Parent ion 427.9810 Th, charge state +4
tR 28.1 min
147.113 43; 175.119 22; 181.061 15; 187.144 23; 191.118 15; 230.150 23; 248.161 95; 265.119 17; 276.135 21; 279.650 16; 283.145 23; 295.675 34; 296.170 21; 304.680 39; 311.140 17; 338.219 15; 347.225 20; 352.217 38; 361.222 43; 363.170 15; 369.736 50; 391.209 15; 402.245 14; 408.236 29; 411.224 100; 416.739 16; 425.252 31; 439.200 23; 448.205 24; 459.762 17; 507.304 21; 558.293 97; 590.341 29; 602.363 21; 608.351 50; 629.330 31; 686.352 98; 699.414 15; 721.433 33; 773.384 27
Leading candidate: KAAHVTIQSSGAFYTK
Confidence in the match: 99%
Chemical formula: C77H121N21O23; Theoretical neutral mass: 1707.8944 Da; Matched intensity: 82%; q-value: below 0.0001; From protein: Alpha-2-macroglobulin-P (A2m, Q6GQT1); Organism: Mus musculus
Fragment matches: 147.11 = y1 | 248.16 = y2 | 411.22 = y3 | 558.29 = y4 | 279.65 = y4 2+ | 629.33 = y5 | 686.35 = y6 | 773.38 = y7 | 408.24 = b4 | 507.30 = b5 | 608.35 = b6 | 304.68 = b6 2+ | 721.43 = b7 | 361.22 = b7 2+ | 425.25 = b8 2+ | 230.15 = y2-H2O | 391.21 = b4-NH3 | 590.34 = b6-H2O | 295.68 = b6-H2O 2+ | 296.17 = b6-NH3 2+ | 352.22 = b7-H2O 2+ | 416.74 = b8-NH3 2+ | 459.76 = b9-H2O 2+ | 265.12 = int YT | 276.14 = int GAF | 283.15 = int FY-CO | 311.14 = int FY | 363.17 = int SGAF | 439.20 = int GAFY

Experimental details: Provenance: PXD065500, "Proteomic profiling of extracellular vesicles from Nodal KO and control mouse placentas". The sample under study is from Mus musculus. EVs from digested placenta isolated by size exclusion chromatography; proteins stacked in SDS-PAGE gel band, reduced, alkylated, trypsin digested; nanoLC EASY-Spray C18, 3 h gradient, Orbitrap Fusion, HCD. Sample details: material: placental extracellular vesicles; time: embryonic day 10.5; extract: size exclusion chromatography EVs, gel band. The peptides come from proteins digested with trypsin. MS/MS acquired on Orbitrap Fusion.